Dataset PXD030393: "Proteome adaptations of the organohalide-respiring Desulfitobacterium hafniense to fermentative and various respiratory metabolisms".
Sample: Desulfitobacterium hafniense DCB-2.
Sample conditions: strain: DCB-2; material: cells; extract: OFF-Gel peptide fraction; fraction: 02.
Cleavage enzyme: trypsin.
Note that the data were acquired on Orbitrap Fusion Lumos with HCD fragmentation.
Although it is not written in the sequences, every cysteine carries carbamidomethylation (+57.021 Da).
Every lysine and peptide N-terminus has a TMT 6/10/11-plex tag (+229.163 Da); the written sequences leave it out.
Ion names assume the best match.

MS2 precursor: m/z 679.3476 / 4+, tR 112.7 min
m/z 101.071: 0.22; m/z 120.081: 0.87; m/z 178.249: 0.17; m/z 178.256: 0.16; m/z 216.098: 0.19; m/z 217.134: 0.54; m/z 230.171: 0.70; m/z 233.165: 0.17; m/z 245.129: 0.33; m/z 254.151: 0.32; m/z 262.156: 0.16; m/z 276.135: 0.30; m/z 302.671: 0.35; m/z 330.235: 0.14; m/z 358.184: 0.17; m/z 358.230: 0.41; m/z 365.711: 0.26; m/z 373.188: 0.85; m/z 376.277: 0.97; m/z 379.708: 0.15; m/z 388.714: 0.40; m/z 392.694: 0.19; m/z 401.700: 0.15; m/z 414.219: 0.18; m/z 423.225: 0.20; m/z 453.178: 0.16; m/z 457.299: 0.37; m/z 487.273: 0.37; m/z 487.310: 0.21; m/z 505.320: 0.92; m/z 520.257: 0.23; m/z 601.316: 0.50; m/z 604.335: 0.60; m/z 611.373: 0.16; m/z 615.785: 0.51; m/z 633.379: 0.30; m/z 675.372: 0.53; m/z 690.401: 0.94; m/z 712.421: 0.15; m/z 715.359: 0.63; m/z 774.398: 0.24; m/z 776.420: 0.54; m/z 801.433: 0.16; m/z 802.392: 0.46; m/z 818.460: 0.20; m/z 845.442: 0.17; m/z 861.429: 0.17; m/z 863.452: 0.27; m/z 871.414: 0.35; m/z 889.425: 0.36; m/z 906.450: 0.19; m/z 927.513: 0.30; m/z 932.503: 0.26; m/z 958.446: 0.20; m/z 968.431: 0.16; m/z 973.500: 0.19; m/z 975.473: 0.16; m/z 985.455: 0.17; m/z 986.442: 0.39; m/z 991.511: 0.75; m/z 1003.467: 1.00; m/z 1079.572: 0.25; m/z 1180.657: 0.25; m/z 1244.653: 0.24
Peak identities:
376.28,y1 +K
505.32,y2 +E
633.38,y3 +Q
690.40,y4 +G
818.46,y5 +Q
932.50,y6 +N
1079.57,y7 +F
358.23,b1 +Q
487.27,b2 +E
601.32,b3 +N
715.36,b4 +N
802.39,b5 +S
889.43,b6 +S
1003.47,b7 +N
487.31,y2-H2O
801.43,y5-NH3
991.51,y15-H2O++
871.41,b6-H2O
985.46,b7-H2O
986.44,b7-NH3
330.24,a1
774.40,a5
861.43,a6
975.47,a7
217.13,int. PF-CO
245.13,int. PF
276.14,int. FQ
373.19,int. PFQ
520.26,int. PFQF
101.07,imm. Q
120.08,imm. F
230.17,cleaved tag
Suggested sequence: QENNSSNPFQFLFNQGQEK
ID confidence: 0.99
Modified residues: only the fixed ones; Chemical formula: C114[13C]8H182N30[15N]2O38; Error: +4.1 ppm; Explained intensity: 64%; From protein: ATP-dependent protease ATPase subunit HslU (hslU, B8FRG8); Measured neutral mass: 2713.361 Da